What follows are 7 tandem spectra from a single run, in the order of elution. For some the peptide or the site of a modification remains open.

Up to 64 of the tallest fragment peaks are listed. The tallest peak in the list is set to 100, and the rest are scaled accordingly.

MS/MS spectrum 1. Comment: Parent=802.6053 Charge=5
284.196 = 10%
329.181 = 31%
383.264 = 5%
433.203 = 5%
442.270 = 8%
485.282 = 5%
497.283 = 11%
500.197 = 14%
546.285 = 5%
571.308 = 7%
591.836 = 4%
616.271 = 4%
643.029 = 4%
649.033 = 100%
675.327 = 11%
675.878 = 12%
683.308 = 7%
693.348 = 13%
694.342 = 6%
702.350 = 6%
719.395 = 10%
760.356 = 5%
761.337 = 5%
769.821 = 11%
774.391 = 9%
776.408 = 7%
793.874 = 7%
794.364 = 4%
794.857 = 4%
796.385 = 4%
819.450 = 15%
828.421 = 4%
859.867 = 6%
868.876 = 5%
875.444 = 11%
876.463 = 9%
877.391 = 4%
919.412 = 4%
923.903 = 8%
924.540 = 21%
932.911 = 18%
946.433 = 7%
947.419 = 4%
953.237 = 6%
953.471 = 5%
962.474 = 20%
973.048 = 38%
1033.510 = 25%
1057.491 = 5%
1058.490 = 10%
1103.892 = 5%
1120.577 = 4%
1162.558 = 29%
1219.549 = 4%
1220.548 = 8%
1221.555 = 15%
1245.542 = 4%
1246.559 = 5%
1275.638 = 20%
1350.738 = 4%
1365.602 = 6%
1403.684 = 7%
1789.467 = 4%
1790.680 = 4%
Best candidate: TVPDSEAPPGWDRADSGPTQPPLSLSPAPETKRPGQAAK [60%]
Neutral mass: 4007.990 Da
Fragment ions:
284.196 = 10% = n/a
329.181 = 31% = n/a
383.264 = 5% = n/a
433.203 = 5% = n/a
442.270 = 8% = n/a
485.282 = 5% = n/a
497.283 = 11% = n/a
500.197 = 14% = internal PDSEA
546.285 = 5% = n/a
571.308 = 7% = n/a
591.836 = 4% = y11^2
616.271 = 4% = n/a
643.029 = 4% = n/a
649.033 = 100% = y19^3
675.327 = 11% = n/a
675.878 = 12% = y13^2
683.308 = 7% = n/a
693.348 = 13% = n/a
694.342 = 6% = n/a
702.350 = 6% = n/a
719.395 = 10% = y14^2
760.356 = 5% = n/a
761.337 = 5% = n/a
769.821 = 11% = n/a
774.391 = 9% = n/a
776.408 = 7% = n/a
793.874 = 7% = n/a
794.364 = 4% = n/a
794.857 = 4% = n/a
796.385 = 4% = n/a
819.450 = 15% = y16^2
828.421 = 4% = n/a
859.867 = 6% = n/a
868.876 = 5% = n/a
875.444 = 11% = n/a
876.463 = 9% = n/a
877.391 = 4% = n/a
919.412 = 4% = n/a
923.903 = 8% = n/a
924.540 = 21% = n/a
932.911 = 18% = n/a
946.433 = 7% = n/a
947.419 = 4% = n/a
953.237 = 6% = n/a
953.471 = 5% = n/a
962.474 = 20% = n/a
973.048 = 38% = y19^2
1033.510 = 25% = n/a
1057.491 = 5% = n/a
1058.490 = 10% = n/a
1103.892 = 5% = y32^3
1120.577 = 4% = n/a
1162.558 = 29% = n/a
1219.549 = 4% = n/a
1220.548 = 8% = n/a
1221.555 = 15% = b24-NH3^2
1245.542 = 4% = n/a
1246.559 = 5% = n/a
1275.638 = 20% = n/a
1350.738 = 4% = y13
1365.602 = 6% = n/a
1403.684 = 7% = n/a
1789.467 = 4% = n/a
1790.680 = 4% = n/a
Likely co-fragmented peptide: TVQIEASTVEIEER, charge 2, m/z 802.41; its peaks: b3 = 329.181 | y3 = 433.203 | y4 = 546.285 | b5 = 571.308 | y5 = 675.327 | y7 = 875.444 | y8 = 962.474 | y9 = 1033.510 | y10 = 1162.558 | y11 = 1275.638

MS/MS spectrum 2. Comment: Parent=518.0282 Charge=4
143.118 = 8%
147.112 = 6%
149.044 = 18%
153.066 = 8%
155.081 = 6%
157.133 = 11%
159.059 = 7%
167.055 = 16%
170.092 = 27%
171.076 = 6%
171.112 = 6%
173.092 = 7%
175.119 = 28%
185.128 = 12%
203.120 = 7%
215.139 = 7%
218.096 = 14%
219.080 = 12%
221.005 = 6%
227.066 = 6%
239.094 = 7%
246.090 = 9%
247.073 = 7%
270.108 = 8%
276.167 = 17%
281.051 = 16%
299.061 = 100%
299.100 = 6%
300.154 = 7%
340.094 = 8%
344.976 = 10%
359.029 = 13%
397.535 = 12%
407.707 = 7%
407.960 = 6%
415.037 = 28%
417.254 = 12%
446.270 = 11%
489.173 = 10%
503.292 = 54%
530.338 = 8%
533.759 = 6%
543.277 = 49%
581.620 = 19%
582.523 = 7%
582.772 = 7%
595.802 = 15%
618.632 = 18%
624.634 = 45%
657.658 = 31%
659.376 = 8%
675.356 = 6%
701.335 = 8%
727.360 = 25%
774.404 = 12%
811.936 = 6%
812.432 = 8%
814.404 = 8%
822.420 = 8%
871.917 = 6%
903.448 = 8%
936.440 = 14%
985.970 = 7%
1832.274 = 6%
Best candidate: LADFGALHRAEASGGLGGLTR [90%]
Share of listed intensity explained: 20%
Backbone bonds with an ion: 8 of 20
Protein: Threonine--tRNA ligase, mitochondrial (TARS2, Q9BW92)
Protein positions: 430-450
Species: Homo sapiens
Neutral mass: 2068.084 Da
Fragment ions:
143.118 = 8% = n/a
147.112 = 6% = n/a
149.044 = 18% = n/a
153.066 = 8% = n/a
155.081 = 6% = n/a
157.133 = 11% = a2
159.059 = 7% = n/a
167.055 = 16% = n/a
170.092 = 27% = n/a
171.076 = 6% = n/a
171.112 = 6% = n/a
173.092 = 7% = n/a
175.119 = 28% = y1
185.128 = 12% = b2
203.120 = 7% = n/a
215.139 = 7% = n/a
218.096 = 14% = n/a
219.080 = 12% = n/a
221.005 = 6% = n/a
227.066 = 6% = n/a
239.094 = 7% = n/a
246.090 = 9% = n/a
247.073 = 7% = n/a
270.108 = 8% = n/a
276.167 = 17% = y2
281.051 = 16% = n/a
299.061 = 100% = n/a
299.100 = 6% = n/a
300.154 = 7% = b3
340.094 = 8% = n/a
344.976 = 10% = n/a
359.029 = 13% = n/a
397.535 = 12% = n/a
407.707 = 7% = n/a
407.960 = 6% = n/a
415.037 = 28% = n/a
417.254 = 12% = n/a
446.270 = 11% = y4
489.173 = 10% = n/a
503.292 = 54% = y5
530.338 = 8% = n/a
533.759 = 6% = n/a
543.277 = 49% = n/a
581.620 = 19% = n/a
582.523 = 7% = n/a
582.772 = 7% = n/a
595.802 = 15% = n/a
618.632 = 18% = n/a
624.634 = 45% = n/a
657.658 = 31% = n/a
659.376 = 8% = n/a
675.356 = 6% = n/a
701.335 = 8% = n/a
727.360 = 25% = b15^2
774.404 = 12% = n/a
811.936 = 6% = y17^2
812.432 = 8% = y17^2 isotope
814.404 = 8% = n/a
822.420 = 8% = n/a
871.917 = 6% = n/a
903.448 = 8% = n/a
936.440 = 14% = n/a
985.970 = 7% = n/a
1832.274 = 6% = n/a

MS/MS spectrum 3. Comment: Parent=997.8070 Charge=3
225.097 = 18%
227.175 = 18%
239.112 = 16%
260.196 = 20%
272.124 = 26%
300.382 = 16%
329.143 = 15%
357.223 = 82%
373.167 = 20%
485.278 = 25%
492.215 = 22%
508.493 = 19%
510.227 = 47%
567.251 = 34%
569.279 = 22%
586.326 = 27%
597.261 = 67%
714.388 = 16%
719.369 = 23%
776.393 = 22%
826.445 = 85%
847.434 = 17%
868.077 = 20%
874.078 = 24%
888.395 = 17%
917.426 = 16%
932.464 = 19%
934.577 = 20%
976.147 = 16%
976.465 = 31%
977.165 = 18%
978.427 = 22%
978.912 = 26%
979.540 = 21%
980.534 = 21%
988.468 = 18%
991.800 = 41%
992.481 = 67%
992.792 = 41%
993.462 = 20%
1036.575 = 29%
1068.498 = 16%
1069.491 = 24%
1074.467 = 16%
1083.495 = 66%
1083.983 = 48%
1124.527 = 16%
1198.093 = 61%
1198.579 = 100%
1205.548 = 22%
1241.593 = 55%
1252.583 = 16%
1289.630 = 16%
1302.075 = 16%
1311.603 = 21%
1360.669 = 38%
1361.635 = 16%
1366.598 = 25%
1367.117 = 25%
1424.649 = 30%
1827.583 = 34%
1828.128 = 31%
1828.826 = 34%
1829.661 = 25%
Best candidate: [+42.0106]-SAATHSPMMQVASGNGDRDPLPPGWEIK [90%]
Share of listed intensity explained: 36%
Backbone bonds with an ion: 8 of 27
Protein: BAG family molecular chaperone regulator 3 (BAG3, O95817)
Protein positions: 2-29
Species: Homo sapiens
Neutral mass: 2990.399 Da
Fragment ions:
225.097 = 18% = n/a
227.175 = 18% = n/a
239.112 = 16% = n/a
260.196 = 20% = y2
272.124 = 26% = b3
300.382 = 16% = n/a
329.143 = 15% = n/a
357.223 = 82% = n/a
373.167 = 20% = b4
485.278 = 25% = n/a
492.215 = 22% = b5-H2O
508.493 = 19% = n/a
510.227 = 47% = b5
567.251 = 34% = internal PPGWE
569.279 = 22% = n/a
586.326 = 27% = n/a
597.261 = 67% = b6
714.388 = 16% = n/a
719.369 = 23% = n/a
776.393 = 22% = n/a
826.445 = 85% = y7
847.434 = 17% = n/a
868.077 = 20% = n/a
874.078 = 24% = n/a
888.395 = 17% = n/a
917.426 = 16% = n/a
932.464 = 19% = n/a
934.577 = 20% = n/a
976.147 = 16% = n/a
976.465 = 31% = n/a
977.165 = 18% = n/a
978.427 = 22% = b19^2
978.912 = 26% = n/a
979.540 = 21% = n/a
980.534 = 21% = n/a
988.468 = 18% = n/a
991.800 = 41% = parent-H2O^3
992.481 = 67% = n/a
992.792 = 41% = n/a
993.462 = 20% = n/a
1036.575 = 29% = y9
1068.498 = 16% = n/a
1069.491 = 24% = n/a
1074.467 = 16% = b21-H2O^2
1083.495 = 66% = b21^2
1083.983 = 48% = n/a
1124.527 = 16% = n/a
1198.093 = 61% = y22^2
1198.579 = 100% = n/a
1205.548 = 22% = n/a
1241.593 = 55% = y23^2
1252.583 = 16% = n/a
1289.630 = 16% = n/a
1302.075 = 16% = b25^2
1311.603 = 21% = n/a
1360.669 = 38% = y25^2
1361.635 = 16% = n/a
1366.598 = 25% = b26^2
1367.117 = 25% = n/a
1424.649 = 30% = n/a
1827.583 = 34% = n/a
1828.128 = 31% = n/a
1828.826 = 34% = n/a
1829.661 = 25% = n/a

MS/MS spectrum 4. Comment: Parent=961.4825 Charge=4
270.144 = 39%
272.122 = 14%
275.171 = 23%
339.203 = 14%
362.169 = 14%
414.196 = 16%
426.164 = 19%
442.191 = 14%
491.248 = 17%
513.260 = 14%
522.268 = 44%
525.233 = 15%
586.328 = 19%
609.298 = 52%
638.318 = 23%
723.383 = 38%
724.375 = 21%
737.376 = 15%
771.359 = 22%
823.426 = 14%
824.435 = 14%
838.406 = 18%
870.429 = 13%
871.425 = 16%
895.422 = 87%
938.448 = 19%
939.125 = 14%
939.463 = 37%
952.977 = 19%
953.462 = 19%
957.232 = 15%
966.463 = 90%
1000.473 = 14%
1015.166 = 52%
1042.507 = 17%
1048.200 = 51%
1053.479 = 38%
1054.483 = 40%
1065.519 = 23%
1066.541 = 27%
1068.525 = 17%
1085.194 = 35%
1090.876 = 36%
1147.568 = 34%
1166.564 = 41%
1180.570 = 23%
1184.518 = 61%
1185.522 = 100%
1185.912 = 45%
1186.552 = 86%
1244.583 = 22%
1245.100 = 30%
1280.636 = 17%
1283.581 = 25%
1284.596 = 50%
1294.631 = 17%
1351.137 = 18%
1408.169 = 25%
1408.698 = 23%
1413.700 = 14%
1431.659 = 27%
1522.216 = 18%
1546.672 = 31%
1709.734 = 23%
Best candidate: STVDGLQVTQLNVDHTTENEDELFRLSQLGLDAGK [90%]
Share of listed intensity explained: 20%
Backbone bonds with an ion: 9 of 34
Protein: TGF-beta-activated kinase 1 and MAP3K7-binding protein 1 (TAB1, Q15750)
Protein positions: 193-227
Species: Homo sapiens
Neutral mass: 3841.901 Da
Fragment ions:
270.144 = 39% = b3-H2O
272.122 = 14% = n/a
275.171 = 23% = y3
339.203 = 14% = n/a
362.169 = 14% = n/a
414.196 = 16% = n/a
426.164 = 19% = n/a
442.191 = 14% = b5-H2O
491.248 = 17% = n/a
513.260 = 14% = n/a
522.268 = 44% = n/a
525.233 = 15% = n/a
586.328 = 19% = n/a
609.298 = 52% = n/a
638.318 = 23% = n/a
723.383 = 38% = n/a
724.375 = 21% = n/a
737.376 = 15% = n/a
771.359 = 22% = n/a
823.426 = 14% = n/a
824.435 = 14% = n/a
838.406 = 18% = n/a
870.429 = 13% = n/a
871.425 = 16% = n/a
895.422 = 87% = n/a
938.448 = 19% = n/a
939.125 = 14% = n/a
939.463 = 37% = n/a
952.977 = 19% = y17^2
953.462 = 19% = n/a
957.232 = 15% = parent-NH3^4
966.463 = 90% = n/a
1000.473 = 14% = n/a
1015.166 = 52% = y27^3
1042.507 = 17% = n/a
1048.200 = 51% = y28^3
1053.479 = 38% = n/a
1054.483 = 40% = n/a
1065.519 = 23% = n/a
1066.541 = 27% = n/a
1068.525 = 17% = n/a
1085.194 = 35% = n/a
1090.876 = 36% = y29^3
1147.568 = 34% = y31^3
1166.564 = 41% = n/a
1180.570 = 23% = n/a
1184.518 = 61% = n/a
1185.522 = 100% = n/a
1185.912 = 45% = y32^3
1186.552 = 86% = n/a
1244.583 = 22% = y22^2
1245.100 = 30% = n/a
1280.636 = 17% = n/a
1283.581 = 25% = n/a
1284.596 = 50% = n/a
1294.631 = 17% = n/a
1351.137 = 18% = y24^2
1408.169 = 25% = n/a
1408.698 = 23% = n/a
1413.700 = 14% = n/a
1431.659 = 27% = n/a
1522.216 = 18% = y27^2
1546.672 = 31% = n/a
1709.734 = 23% = n/a

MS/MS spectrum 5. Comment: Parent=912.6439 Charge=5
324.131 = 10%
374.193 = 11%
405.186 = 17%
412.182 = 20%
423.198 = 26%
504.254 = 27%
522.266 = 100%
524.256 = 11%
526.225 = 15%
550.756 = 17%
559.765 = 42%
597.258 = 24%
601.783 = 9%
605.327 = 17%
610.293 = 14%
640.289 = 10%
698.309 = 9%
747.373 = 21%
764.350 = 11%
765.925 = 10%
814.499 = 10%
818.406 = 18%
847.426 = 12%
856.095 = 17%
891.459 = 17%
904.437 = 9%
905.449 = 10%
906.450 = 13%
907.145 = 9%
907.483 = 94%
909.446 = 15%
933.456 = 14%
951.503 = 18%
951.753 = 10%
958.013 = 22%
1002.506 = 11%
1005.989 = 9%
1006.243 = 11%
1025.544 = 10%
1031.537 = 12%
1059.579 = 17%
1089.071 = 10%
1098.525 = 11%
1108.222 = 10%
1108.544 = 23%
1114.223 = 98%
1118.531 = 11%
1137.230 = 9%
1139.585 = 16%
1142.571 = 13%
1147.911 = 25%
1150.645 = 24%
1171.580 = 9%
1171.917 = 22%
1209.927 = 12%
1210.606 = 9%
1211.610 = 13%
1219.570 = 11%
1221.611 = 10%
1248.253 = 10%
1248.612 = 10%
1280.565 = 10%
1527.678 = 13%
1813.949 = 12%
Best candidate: EHGVVPQADNATPSERFEGPYTDFTPWTTEEQKLLEQALK [90%]
Share of listed intensity explained: 66%
Backbone bonds with an ion: 16 of 39
Protein: DnaJ homolog subfamily C member 2 (DNAJC2, Q99543)
Protein positions: 528-567
Species: Homo sapiens
Neutral mass: 4558.183 Da
Fragment ions:
324.131 = 10% = b3
374.193 = 11% = b7^2
405.186 = 17% = b4-H2O
412.182 = 20% = internal PQAD
423.198 = 26% = b4
504.254 = 27% = b5-H2O
522.266 = 100% = b5
524.256 = 11% = b10^2
526.225 = 15% = internal PQADN
550.756 = 17% = b11-H2O^2
559.765 = 42% = b11^2
597.258 = 24% = n/a
601.783 = 9% = b12-NH3^2
605.327 = 17% = y15^3
610.293 = 14% = b12^2
640.289 = 10% = n/a
698.309 = 9% = n/a
747.373 = 21% = b7
764.350 = 11% = n/a
765.925 = 10% = y13^2
814.499 = 10% = y7
818.406 = 18% = b8
847.426 = 12% = n/a
856.095 = 17% = n/a
891.459 = 17% = n/a
904.437 = 9% = n/a
905.449 = 10% = a9
906.450 = 13% = n/a
907.145 = 9% = n/a
907.483 = 94% = y15^2
909.446 = 15% = b17-H2O^2
933.456 = 14% = b9
951.503 = 18% = n/a
951.753 = 10% = n/a
958.013 = 22% = y16^2
1002.506 = 11% = n/a
1005.989 = 9% = n/a
1006.243 = 11% = n/a
1025.544 = 10% = n/a
1031.537 = 12% = y17^2
1059.579 = 17% = n/a
1089.071 = 10% = y18^2
1098.525 = 11% = n/a
1108.222 = 10% = n/a
1108.544 = 23% = n/a
1114.223 = 98% = y28^3
1118.531 = 11% = b11
1137.230 = 9% = n/a
1139.585 = 16% = y19^2
1142.571 = 13% = n/a
1147.911 = 25% = y29^3
1150.645 = 24% = n/a
1171.580 = 9% = y30^3
1171.917 = 22% = y30^3 isotope
1209.927 = 12% = n/a
1210.606 = 9% = n/a
1211.610 = 13% = n/a
1219.570 = 11% = b12
1221.611 = 10% = n/a
1248.253 = 10% = n/a
1248.612 = 10% = n/a
1280.565 = 10% = n/a
1527.678 = 13% = n/a
1813.949 = 12% = y15

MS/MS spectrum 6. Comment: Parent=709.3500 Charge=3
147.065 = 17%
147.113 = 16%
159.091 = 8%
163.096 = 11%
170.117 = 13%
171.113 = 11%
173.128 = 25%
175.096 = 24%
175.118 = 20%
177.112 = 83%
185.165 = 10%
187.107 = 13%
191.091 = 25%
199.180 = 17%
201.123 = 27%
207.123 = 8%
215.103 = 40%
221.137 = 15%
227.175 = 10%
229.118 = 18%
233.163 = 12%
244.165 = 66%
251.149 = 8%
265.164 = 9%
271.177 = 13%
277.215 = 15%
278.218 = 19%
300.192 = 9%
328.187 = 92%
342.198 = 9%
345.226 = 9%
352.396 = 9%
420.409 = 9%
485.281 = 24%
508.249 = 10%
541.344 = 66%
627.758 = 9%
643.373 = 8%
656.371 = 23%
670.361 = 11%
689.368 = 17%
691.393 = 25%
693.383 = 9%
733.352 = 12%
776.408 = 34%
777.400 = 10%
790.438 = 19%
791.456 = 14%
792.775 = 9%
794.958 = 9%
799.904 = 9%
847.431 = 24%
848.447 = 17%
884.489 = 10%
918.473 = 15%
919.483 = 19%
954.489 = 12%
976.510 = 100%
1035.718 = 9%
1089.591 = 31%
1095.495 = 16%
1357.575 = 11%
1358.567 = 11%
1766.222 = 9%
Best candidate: [-17.0265]-QETSLTSHDLFDIDPVVAR [90%]
Share of listed intensity explained: 14%
Backbone bonds with an ion: 7 of 18
Protein: E3 ubiquitin-protein ligase TRIP12 (TRIP12, Q14669)
Protein positions: 1729-1747
Species: Homo sapiens
Neutral mass: 2125.028 Da
Fragment ions:
147.065 = 17% = n/a
147.113 = 16% = n/a
159.091 = 8% = n/a
163.096 = 11% = n/a
170.117 = 13% = n/a
171.113 = 11% = n/a
173.128 = 25% = n/a
175.096 = 24% = n/a
175.118 = 20% = y1
177.112 = 83% = n/a
185.165 = 10% = n/a
187.107 = 13% = n/a
191.091 = 25% = n/a
199.180 = 17% = n/a
201.123 = 27% = n/a
207.123 = 8% = n/a
215.103 = 40% = n/a
221.137 = 15% = n/a
227.175 = 10% = n/a
229.118 = 18% = n/a
233.163 = 12% = n/a
244.165 = 66% = n/a
251.149 = 8% = n/a
265.164 = 9% = n/a
271.177 = 13% = y5^2
277.215 = 15% = n/a
278.218 = 19% = n/a
300.192 = 9% = n/a
328.187 = 92% = n/a
342.198 = 9% = n/a
345.226 = 9% = y3
352.396 = 9% = n/a
420.409 = 9% = n/a
485.281 = 24% = n/a
508.249 = 10% = n/a
541.344 = 66% = y5
627.758 = 9% = n/a
643.373 = 8% = n/a
656.371 = 23% = y6
670.361 = 11% = n/a
689.368 = 17% = n/a
691.393 = 25% = n/a
693.383 = 9% = n/a
733.352 = 12% = n/a
776.408 = 34% = n/a
777.400 = 10% = n/a
790.438 = 19% = n/a
791.456 = 14% = n/a
792.775 = 9% = n/a
794.958 = 9% = n/a
799.904 = 9% = n/a
847.431 = 24% = n/a
848.447 = 17% = n/a
884.489 = 10% = y8
918.473 = 15% = n/a
919.483 = 19% = n/a
954.489 = 12% = n/a
976.510 = 100% = n/a
1035.718 = 9% = n/a
1089.591 = 31% = n/a
1095.495 = 16% = b10
1357.575 = 11% = b12
1358.567 = 11% = b12 isotope
1766.222 = 9% = n/a
Likely co-fragmented peptide: VDLLGEFQSALPK, charge 2, m/z 708.89; its peaks: y1 = 147.113 | b2 = 215.103 | y2 = 244.165 | b3 = 328.187 | y6 = 643.373 | y8 = 919.483 | y9 = 976.510 | y10 = 1089.591

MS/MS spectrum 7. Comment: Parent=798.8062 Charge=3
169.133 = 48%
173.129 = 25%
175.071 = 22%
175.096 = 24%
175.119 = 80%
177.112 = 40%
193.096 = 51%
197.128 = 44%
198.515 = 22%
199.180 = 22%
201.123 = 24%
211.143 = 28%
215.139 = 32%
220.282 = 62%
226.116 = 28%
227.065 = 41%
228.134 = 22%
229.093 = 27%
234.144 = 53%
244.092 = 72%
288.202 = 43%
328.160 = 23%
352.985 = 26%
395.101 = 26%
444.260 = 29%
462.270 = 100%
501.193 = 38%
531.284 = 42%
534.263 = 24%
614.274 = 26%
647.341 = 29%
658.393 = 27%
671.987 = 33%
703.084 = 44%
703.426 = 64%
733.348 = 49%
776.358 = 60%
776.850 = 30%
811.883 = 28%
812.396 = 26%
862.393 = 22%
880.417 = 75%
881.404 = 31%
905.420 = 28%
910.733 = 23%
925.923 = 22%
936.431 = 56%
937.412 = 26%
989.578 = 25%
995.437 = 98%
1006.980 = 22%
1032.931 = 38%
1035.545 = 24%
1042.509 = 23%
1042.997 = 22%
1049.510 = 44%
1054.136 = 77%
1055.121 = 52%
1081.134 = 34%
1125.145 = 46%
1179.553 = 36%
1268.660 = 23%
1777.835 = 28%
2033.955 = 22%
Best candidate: SSIPITVRQLEAIVRIAEALSK [50%]
Neutral mass: 2393.397 Da
Fragment ions:
169.133 = 48% = n/a
173.129 = 25% = n/a
175.071 = 22% = b2
175.096 = 24% = n/a
175.119 = 80% = n/a
177.112 = 40% = n/a
193.096 = 51% = n/a
197.128 = 44% = n/a
198.515 = 22% = n/a
199.180 = 22% = n/a
201.123 = 24% = y4-NH3^2
211.143 = 28% = n/a
215.139 = 32% = n/a
220.282 = 62% = n/a
226.116 = 28% = n/a
227.065 = 41% = n/a
228.134 = 22% = n/a
229.093 = 27% = n/a
234.144 = 53% = y2
244.092 = 72% = n/a
288.202 = 43% = n/a
328.160 = 23% = n/a
352.985 = 26% = n/a
395.101 = 26% = n/a
444.260 = 29% = n/a
462.270 = 100% = n/a
501.193 = 38% = n/a
531.284 = 42% = n/a
534.263 = 24% = n/a
614.274 = 26% = n/a
647.341 = 29% = n/a
658.393 = 27% = n/a
671.987 = 33% = n/a
703.084 = 44% = y19^3
703.426 = 64% = n/a
733.348 = 49% = n/a
776.358 = 60% = n/a
776.850 = 30% = n/a
811.883 = 28% = n/a
812.396 = 26% = n/a
862.393 = 22% = n/a
880.417 = 75% = n/a
881.404 = 31% = n/a
905.420 = 28% = n/a
910.733 = 23% = n/a
925.923 = 22% = n/a
936.431 = 56% = n/a
937.412 = 26% = n/a
989.578 = 25% = n/a
995.437 = 98% = n/a
1006.980 = 22% = n/a
1032.931 = 38% = n/a
1035.545 = 24% = n/a
1042.509 = 23% = n/a
1042.997 = 22% = n/a
1049.510 = 44% = n/a
1054.136 = 77% = y19^2
1055.121 = 52% = n/a
1081.134 = 34% = b20^2
1125.145 = 46% = n/a
1179.553 = 36% = n/a
1268.660 = 23% = n/a
1777.835 = 28% = n/a
2033.955 = 22% = n/a

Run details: The biological material was derived from Homo sapiens. Sample conditions: strain: HEK293; material: cell lysate; extract: GFP-Trap affinity pull-down. The digestion used trypsin. Spectra from Q Exactive HF-X, fragmentation method HCD.